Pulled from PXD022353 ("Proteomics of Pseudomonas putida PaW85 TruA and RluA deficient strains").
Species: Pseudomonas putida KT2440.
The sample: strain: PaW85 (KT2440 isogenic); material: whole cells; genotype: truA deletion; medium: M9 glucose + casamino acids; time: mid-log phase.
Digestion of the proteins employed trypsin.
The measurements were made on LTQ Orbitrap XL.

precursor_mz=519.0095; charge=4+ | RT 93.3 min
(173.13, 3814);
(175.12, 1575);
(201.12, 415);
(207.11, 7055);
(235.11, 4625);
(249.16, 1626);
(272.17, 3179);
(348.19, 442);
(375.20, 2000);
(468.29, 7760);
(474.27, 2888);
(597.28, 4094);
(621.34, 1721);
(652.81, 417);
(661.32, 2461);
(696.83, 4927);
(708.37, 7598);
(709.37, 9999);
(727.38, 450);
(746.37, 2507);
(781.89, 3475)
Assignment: AYLYAVAQAC[Carbamidomethyl]DRGETTRK - high
Formula: C88H141N27O29S
Calculated monoisotopic mass: 2072.0109 Da
Precursor mass error: -1.0 ppm
From protein: Isovaleryl-CoA dehydrogenase, mitochondrial (ivd, Q88FM5)
Measured neutral mass: 2072.009 Da
Order not fixed by the main ion series: A1-Y2, A9-K18
Fragment annotation:
(173.13, 3814) <?>;
(175.12, 1575) <?>;
(201.12, 415) <?>;
(207.11, 7055) <a2>;
(235.11, 4625) <b2>;
(249.16, 1626) <?>;
(272.17, 3179) <?>;
(348.19, 442) <b3>;
(375.20, 2000) <?>;
(468.29, 7760) <?>;
(474.27, 2888) <?>;
(597.28, 4094) <y10 2+>;
(621.34, 1721) <?>;
(652.81, 417) <y11-NH3 2+>;
(661.32, 2461) <y11 2+>;
(696.83, 4927) <y12 2+>;
(708.37, 7598) <?>;
(709.37, 9999) <?>;
(727.38, 450) <?>;
(746.37, 2507) <y13 2+>;
(781.89, 3475) <y14 2+>
Looks chimeric with: SLKEGQTVSFVAER (3+, m/z 517.61): y1 175.12, b2 201.12, y3 375.20, y4 474.27, y5 621.34, y6 708.37